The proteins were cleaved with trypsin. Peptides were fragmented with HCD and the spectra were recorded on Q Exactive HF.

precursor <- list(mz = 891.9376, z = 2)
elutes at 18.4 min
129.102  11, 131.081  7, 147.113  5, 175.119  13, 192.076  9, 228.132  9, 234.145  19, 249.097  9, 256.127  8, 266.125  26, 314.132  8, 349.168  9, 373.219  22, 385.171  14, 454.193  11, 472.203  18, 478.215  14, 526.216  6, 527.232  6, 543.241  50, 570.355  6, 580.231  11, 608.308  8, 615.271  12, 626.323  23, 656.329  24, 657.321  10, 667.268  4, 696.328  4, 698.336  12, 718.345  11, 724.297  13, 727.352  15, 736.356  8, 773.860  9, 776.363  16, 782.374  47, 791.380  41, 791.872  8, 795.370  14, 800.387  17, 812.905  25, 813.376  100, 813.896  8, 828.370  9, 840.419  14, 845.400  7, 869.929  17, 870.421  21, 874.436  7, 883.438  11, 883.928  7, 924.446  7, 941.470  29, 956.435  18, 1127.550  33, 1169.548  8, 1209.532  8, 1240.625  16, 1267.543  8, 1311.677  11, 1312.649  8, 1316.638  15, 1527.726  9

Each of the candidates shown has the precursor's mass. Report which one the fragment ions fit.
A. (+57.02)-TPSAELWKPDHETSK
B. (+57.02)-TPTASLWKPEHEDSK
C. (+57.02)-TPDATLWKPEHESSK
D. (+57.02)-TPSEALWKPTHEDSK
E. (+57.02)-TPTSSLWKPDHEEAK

Pick D, (+57.02)-TPSEALWKPTHEDSK.

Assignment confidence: fairly high
Peak identities:
147.113,y1
234.145,y2
349.168,y3
478.215,y4
615.271,y5
813.376,y7
941.470,y8
1127.550,y9
1240.625,y10
1311.677,y11
1527.726,y13
812.905,y14++
256.127,b2
472.203,b4
543.241,b5
656.329,b6
129.102,y1-H2O
795.370,y7-H2O
924.446,y8-NH3
454.193,b4-H2O
131.081,a1
228.132,a2
883.438,p-NH3++
314.132,int. PSE
385.171,int. PSEA
667.268,int. PTHEDS